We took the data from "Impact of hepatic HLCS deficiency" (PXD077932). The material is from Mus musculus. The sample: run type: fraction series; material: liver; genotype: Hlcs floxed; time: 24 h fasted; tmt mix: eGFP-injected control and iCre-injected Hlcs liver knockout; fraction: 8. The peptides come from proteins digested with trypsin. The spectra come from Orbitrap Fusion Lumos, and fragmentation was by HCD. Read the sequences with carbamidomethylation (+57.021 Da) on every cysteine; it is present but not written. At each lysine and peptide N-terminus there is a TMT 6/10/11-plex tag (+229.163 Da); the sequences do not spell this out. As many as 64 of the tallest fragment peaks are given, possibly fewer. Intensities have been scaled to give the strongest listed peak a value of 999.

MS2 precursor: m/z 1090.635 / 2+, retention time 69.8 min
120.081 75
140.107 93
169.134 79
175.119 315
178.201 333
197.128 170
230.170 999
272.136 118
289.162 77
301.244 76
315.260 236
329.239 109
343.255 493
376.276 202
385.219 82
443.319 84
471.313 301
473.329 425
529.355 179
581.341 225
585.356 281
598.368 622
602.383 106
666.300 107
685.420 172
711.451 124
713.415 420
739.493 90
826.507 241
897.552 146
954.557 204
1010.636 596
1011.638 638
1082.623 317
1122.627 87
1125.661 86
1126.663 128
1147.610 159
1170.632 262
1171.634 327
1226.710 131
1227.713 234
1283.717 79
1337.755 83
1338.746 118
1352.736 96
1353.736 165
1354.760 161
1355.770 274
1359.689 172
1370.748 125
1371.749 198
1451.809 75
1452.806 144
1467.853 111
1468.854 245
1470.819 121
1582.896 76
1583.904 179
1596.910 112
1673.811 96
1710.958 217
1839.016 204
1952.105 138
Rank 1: LQNQLQTDLSVIPVINR
Chance of being right: 99%
Molecular formula: C93[13C]4H167N26[15N]O29
Monoisotopic mass: 2179.2528 Da
Share of listed intensity explained: 61%
Protein match: Aminopeptidase N (Anpep, P97449)
Protein positions: 641-657
Organism: Mus musculus
Precursor neutral mass: 2179.255 Da
Residues whose order the peaks leave open: P13-I15
Identified fragments: y1 (175.119), y2 (289.162), y5 (598.368), y6 (711.451), y8 (897.552), y9 (1010.636), y10 (1125.661), y11 (1226.710), y12 (1354.760), y13 (1467.853), b1 (343.255), b2 (471.313), b3 (585.356), b4 (713.415), b6 (954.557), b8 (1170.632), b9 (1283.717), b10 (1370.748), b12 (1582.896), y2-17 (272.136), y3-17 (385.219), y5-17 (581.341), b10-18 (1352.736), b11-18 (1451.809), a1 (315.260), a2 (443.319), a4 (685.420), int(PV-28) (169.134), int(PV) (197.128), intact tag (230.170), y9 isotope (1011.638), b8 isotope (1171.634), b10 isotope (1371.749)
Further peaks fit a co-eluting peptide: VVTPLSPPTNLHLEANPDTGVLTVSWER/3 at m/z 1091.25, with b3 (529.355), b5 (739.493), y10 (1147.610), y12 (1359.689), y15 (1673.811)